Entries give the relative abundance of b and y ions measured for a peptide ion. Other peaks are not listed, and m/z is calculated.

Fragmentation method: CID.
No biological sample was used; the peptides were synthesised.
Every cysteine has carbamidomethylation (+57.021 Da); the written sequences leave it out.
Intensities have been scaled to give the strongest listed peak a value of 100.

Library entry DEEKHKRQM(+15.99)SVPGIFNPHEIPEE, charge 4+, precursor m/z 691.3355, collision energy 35
374.156:7.0 y3
639.273:2.0 b5
759.367:3.0 b19^3
797.074:100.0 y20^3
826.415:1.0 b14^2
829.413:2.0 b21^3

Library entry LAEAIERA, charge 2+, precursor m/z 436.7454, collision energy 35
185.128:53.0 b2
244.645:4.0 y4^2
246.156:17.0 y2
314.171:24.0 b3
344.685:17.0 y6^2
375.199:55.0 y3
380.203:7.0 y7^2
385.208:32.0 b4
392.222:62.0 b7^2
488.283:51.0 y4
498.292:25.0 b5
559.320:58.0 y5
627.335:5.0 b6
688.362:100.0 y6
759.400:12.0 y7
783.436:1.0 b7

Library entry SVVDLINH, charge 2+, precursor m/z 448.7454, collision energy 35
187.108:35.0 b2
270.120:5.0 y2
286.176:10.0 b3
355.695:16.0 y6^2
383.204:17.0 y3
401.203:4.0 b4
405.229:1.0 y7^2
496.288:10.0 y4
514.287:9.0 b5
611.315:29.0 y5
627.371:3.0 b6
710.383:100.0 y6

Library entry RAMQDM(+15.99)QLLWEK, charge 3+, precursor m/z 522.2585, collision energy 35
276.155:21.7 y2
288.163:8.7 y4^2
344.705:8.7 y5^2
359.186:8.7 b3
375.157:39.1 b6^2
408.734:8.7 y6^2
439.186:43.5 b7^2
462.235:65.2 y3
482.252:8.7 y7^2
487.245:39.1 b4
495.728:87.0 b8^2
539.766:13.0 y8^2
552.270:65.2 b9^2
575.319:100.0 y4
602.271:21.7 b5
603.795:8.7 y9^2
645.310:56.5 b10^2
669.315:4.3 y10^2
688.403:43.5 y5
709.831:69.6 b11^2
749.307:8.7 b6
816.461:26.1 y6
877.365:13.0 b7
1103.534:4.3 b9

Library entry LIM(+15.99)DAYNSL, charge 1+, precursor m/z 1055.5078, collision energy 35
374.211:5.0 b3
489.238:10.0 b4
496.240:9.0 y4
560.275:49.0 b5
567.277:4.0 y5
682.304:6.0 y6
723.338:86.0 b6
829.340:25.0 y7
837.381:65.0 b7
924.413:100.0 b8
942.424:2.0 y8

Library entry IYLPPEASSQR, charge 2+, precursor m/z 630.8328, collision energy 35
277.155:41.2 b2
387.691:3.9 y7^2
390.239:29.4 b3
477.242:2.0 y4
492.759:53.0 y9^2
774.374:9.8 y7
784.424:2.0 b7
871.427:100.0 y8
984.511:15.7 y9

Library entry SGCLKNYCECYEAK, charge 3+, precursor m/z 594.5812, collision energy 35
218.150:10.0 y2
305.091:21.0 b3
330.660:2.0 b6^2
335.647:2.0 y5^2
347.193:3.0 y3
400.168:4.0 y6^2
412.192:4.0 b7^2
418.175:13.0 b4
480.184:31.0 y7^2
492.207:10.0 b8^2
510.256:14.0 y4
556.729:15.0 b9^2
561.715:63.0 y8^2
636.744:2.0 b10^2
660.313:41.0 b6
670.286:28.0 y5
682.784:100.0 y10^2
718.276:2.0 b11^2
739.326:91.0 y11^2
782.797:15.0 b12^2
799.329:38.0 y6
818.315:2.0 b13^2
819.341:24.0 y12^2
823.377:14.0 b7
847.852:5.0 y13^2
959.360:14.0 y7
983.407:2.0 b8
1112.450:1.0 b9
1122.423:5.0 y8

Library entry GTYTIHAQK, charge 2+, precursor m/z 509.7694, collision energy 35
147.113:4.4 y1
159.076:4.4 b2
275.171:6.7 y2
337.169:4.4 b6^2
346.208:26.7 y3
349.203:4.4 y6^2
423.187:15.6 b4
430.735:100.0 y7^2
436.717:4.4 b8^2
481.259:17.8 y8^2
483.267:71.1 y4
536.271:2.2 b5
596.352:35.5 y5
673.330:20.0 b6
697.399:51.1 y6
744.367:11.1 b7
860.462:20.0 y7
872.426:22.2 b8

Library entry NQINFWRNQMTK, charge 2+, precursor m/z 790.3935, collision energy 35
243.109:28.2 b2
248.160:17.9 y2
356.193:41.0 b3
379.201:25.6 y3
389.205:2.6 y6^2
470.236:15.4 b4
480.246:5.1 b7^2
482.245:5.1 y7^2
507.260:7.7 y4
537.267:10.3 b8^2
555.779:7.7 y8^2
601.297:28.2 b9^2
612.801:20.5 y9^2
617.304:33.3 b5
621.302:28.2 y5
666.817:15.4 b10^2
669.343:82.0 y10^2
717.341:41.0 b11^2
733.372:38.5 y11^2
777.404:59.0 y6
803.383:5.1 b6
959.485:59.0 b7
963.483:71.8 y7
1073.528:30.8 b8
1110.551:46.1 y8
1201.586:46.1 b9
1224.594:100.0 y9
1332.627:66.7 b10
1337.678:43.6 y10
1433.674:33.3 b11

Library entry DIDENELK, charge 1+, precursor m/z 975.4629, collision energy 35
344.145:3.0 b3
389.239:9.0 y3
473.188:10.0 b4
503.282:31.0 y4
587.231:12.0 b5
632.325:68.0 y5
716.273:100.0 b6
747.352:35.0 y6
829.357:47.0 b7
860.436:80.0 y7

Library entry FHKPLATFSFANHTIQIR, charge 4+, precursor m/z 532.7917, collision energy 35
175.119:2.8 y1
207.118:5.6 b3^2
285.135:22.2 b2
312.187:2.8 b5^2
315.700:5.6 y5^2
347.705:13.9 b6^2
384.230:11.1 y6^2
398.229:11.1 b7^2
413.230:5.6 b3
416.262:5.6 y3
441.251:5.6 y7^2
445.239:11.1 y11^3
471.763:19.4 b8^2
476.770:13.9 y8^2
478.921:11.1 y12^3
500.258:16.7 b13^3
502.600:2.8 y13^3
510.282:5.6 b4
515.279:36.1 b9^2
529.346:5.6 y4
550.304:27.8 y9^2
571.635:2.8 b15^3
588.814:2.8 b10^2
593.820:100.0 y10^2
615.344:38.9 y16^3
623.366:5.6 b5
624.332:8.3 b11^2
630.393:22.2 y5
661.030:16.7 y17^3
667.354:52.8 y11^2
681.354:16.7 b12^2
694.404:13.9 b6
717.878:30.6 y12^2
749.883:5.6 b13^2
753.397:11.1 y13^2
767.452:2.8 y6
795.451:5.6 b7
858.465:5.6 y15^2